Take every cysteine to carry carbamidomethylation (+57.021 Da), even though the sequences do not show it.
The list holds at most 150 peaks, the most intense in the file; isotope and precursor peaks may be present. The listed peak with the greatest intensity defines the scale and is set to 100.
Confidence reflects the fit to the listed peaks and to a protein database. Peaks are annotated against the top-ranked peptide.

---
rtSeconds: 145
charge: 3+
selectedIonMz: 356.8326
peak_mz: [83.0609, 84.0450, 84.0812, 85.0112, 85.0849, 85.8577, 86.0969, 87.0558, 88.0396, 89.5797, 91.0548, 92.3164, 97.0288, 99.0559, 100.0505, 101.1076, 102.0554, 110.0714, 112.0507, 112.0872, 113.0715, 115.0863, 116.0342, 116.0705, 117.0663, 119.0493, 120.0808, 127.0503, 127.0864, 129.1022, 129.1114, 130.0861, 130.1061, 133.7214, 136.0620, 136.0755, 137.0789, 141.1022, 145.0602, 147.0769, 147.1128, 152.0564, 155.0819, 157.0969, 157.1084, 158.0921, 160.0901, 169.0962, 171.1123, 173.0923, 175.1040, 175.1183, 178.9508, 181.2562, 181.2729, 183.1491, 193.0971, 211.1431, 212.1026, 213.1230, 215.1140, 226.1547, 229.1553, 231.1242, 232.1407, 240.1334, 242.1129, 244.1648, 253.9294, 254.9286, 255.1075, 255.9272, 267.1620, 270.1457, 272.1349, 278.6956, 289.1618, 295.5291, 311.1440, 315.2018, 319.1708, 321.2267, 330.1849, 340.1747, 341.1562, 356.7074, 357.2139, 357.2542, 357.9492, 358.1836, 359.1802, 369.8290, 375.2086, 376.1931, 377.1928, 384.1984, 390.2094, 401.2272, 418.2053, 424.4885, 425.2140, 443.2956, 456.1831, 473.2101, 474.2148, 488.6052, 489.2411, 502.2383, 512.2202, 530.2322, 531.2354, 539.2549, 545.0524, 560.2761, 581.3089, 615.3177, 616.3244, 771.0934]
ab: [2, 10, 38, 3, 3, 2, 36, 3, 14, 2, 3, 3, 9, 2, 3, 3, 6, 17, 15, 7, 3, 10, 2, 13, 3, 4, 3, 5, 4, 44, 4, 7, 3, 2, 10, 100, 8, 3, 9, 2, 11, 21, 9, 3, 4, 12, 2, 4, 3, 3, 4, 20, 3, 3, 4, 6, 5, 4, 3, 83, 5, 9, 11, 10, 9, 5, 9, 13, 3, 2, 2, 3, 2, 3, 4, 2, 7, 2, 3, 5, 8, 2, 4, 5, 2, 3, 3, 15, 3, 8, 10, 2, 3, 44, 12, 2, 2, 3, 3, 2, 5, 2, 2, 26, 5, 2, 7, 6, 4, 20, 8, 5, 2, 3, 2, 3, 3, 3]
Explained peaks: 175.12 y1 +R, 232.14 y2 +G, 319.17 y3 +S, 160.09 y3++, 376.19 y4 +G, 539.25 y5 +Y, 473.21 b5, 530.23 b6 +G, 157.11 y1-H2O, 158.09 y1-NH3, 215.11 y2-NH3, 358.18 y4-H2O, 99.06 b2-NH3++, 340.17 b4-H2O, 341.16 b4-NH3, 456.18 b5-NH3, 512.22 b6-H2O, 129.11 a1, 502.24 a6, 88.04 imm D, 112.09 imm R-NH3, 136.08 imm Y, 137.08 imm Y M+1, 377.19 y4 M+1, 474.21 b5 M+1, 531.24 b6 M+1
Candidate: RGGSDGYGSGR [99%]
Modifications: none | Chemical formula: C41H65N17O17 | Monoisotopic mass: 1067.4744 Da | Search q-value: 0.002 | Source protein: Heterogeneous nuclear ribonucleoproteins A2/B1 (Hnrnpa2b1, O88569) | Protein positions: 228-238 | Organism: Mus musculus | Observed mass: 1067.476 Da | Termini: one end was not made by the enzyme | Residues whose order the peaks leave open: R1-D5

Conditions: Taxon: Mus musculus. Peptides were generated by digestion with trypsin. Measurements were performed with Q Exactive as the instrument.